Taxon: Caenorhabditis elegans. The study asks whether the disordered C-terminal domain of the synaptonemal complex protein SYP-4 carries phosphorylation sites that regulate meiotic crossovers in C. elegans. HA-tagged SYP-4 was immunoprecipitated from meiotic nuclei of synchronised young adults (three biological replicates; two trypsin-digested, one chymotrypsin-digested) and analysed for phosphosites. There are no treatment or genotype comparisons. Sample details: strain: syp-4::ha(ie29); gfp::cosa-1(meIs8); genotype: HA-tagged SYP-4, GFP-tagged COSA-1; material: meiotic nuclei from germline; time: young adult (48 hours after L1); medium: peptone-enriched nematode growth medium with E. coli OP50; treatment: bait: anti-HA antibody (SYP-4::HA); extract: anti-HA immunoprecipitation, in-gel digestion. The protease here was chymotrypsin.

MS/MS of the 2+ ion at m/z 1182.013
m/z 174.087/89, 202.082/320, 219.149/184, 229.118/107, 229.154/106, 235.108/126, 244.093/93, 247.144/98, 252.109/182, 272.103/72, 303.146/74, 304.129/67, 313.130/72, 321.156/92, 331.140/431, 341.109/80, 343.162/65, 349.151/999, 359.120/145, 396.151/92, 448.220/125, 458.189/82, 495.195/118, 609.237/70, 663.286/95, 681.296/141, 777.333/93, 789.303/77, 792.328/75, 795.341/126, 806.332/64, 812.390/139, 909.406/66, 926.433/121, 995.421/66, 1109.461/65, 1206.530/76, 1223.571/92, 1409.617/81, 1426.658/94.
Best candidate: NSFVENDMADQSVNHNENSVL
Assignment confidence: 90%
Calculated mass: 2362.0132 Da; Bond coverage: 7 of 20; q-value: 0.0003; Residues the ladder does not order: N1-S2, E5-D7, A9-V13, H15-L21
Assignments: 812.390 = y7, 926.433 = y8, 1426.658 = y13, 202.082 = b2, 349.151 = b3, 448.220 = b4, 806.332 = b7, 909.406 = y8-NH3, 1223.571 = y11-NH3, 1409.617 = y13-NH3, 331.140 = b3-H2O, 789.303 = b7-NH3, 174.087 = a2, 321.156 = a3, 219.149 = FV-CO internal, 229.118 = VE internal, 235.108 = SF internal, 244.093 = EN internal, 247.144 = FV internal, 252.109 = NH internal, 341.109 = END-H2O internal, 343.162 = VEN internal, 359.120 = END internal, 458.189 = VEND internal, 495.195 = NHNE internal